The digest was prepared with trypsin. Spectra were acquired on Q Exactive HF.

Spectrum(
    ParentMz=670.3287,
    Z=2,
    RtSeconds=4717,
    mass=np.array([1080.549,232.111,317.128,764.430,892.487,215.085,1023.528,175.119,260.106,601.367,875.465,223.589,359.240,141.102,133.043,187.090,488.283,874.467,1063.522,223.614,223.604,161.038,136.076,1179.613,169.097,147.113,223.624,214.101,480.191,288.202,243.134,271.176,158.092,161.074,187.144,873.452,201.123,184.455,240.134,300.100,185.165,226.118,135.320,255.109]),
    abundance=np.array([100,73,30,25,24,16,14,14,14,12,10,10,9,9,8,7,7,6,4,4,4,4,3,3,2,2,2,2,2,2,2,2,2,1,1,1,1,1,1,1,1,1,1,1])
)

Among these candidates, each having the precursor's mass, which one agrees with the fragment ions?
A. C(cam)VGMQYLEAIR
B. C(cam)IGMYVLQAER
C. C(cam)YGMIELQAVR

The answer is A. Matched b and y ions: 12 for A, 2 for B and 2 for C.

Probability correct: 99%
Ion assignments: [(133.043, "a1"), (136.076, "immonium Y"), (158.092, "y1-NH3"), (175.119, "y1"), (232.111, "a2"), (243.134, "LE internal"), (260.106, "b2"), (271.176, "y2-NH3"), (288.202, "y2"), (317.128, "b3"), (359.240, "y3"), (480.191, "GMQY internal"), (488.283, "y4"), (601.367, "y5"), (764.430, "y6"), (875.465, "y7-NH3"), (892.487, "y7"), (1023.528, "y8"), (1063.522, "y9-NH3"), (1080.549, "y9"), (1179.613, "y10")]